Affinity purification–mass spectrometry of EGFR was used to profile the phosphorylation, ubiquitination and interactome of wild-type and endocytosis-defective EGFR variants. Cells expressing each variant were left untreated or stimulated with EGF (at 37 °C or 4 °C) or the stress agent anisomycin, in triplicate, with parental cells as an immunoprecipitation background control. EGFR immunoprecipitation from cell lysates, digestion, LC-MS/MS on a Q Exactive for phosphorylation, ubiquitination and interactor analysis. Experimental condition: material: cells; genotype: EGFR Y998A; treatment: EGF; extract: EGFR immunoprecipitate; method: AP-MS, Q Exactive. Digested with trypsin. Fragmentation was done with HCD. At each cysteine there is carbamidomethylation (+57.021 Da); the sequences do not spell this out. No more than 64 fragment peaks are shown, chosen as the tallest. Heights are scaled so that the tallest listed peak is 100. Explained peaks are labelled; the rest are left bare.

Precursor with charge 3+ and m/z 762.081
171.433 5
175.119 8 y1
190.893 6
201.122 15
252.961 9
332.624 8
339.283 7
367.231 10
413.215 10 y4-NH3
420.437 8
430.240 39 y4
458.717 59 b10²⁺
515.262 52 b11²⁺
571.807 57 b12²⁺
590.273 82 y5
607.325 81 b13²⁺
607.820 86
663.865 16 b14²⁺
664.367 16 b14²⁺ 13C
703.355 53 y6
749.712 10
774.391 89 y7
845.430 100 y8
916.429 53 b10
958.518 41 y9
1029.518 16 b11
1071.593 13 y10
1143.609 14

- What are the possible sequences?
  M[+15.9949]RPSGTAGAALLALLAALCPASR (99%)

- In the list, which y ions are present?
  y1, y4, y5, y6, y7, y8, y9 and y10.

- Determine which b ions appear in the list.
  b10, b11, b12, b13 and b14.

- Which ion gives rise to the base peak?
  The ion y8 accounts for m/z 845.430: the last 8 residues (AALCPASR), charge 1+.

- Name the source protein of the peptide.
  Epidermal growth factor receptor (EGFR, P00533), residues 1 to 23.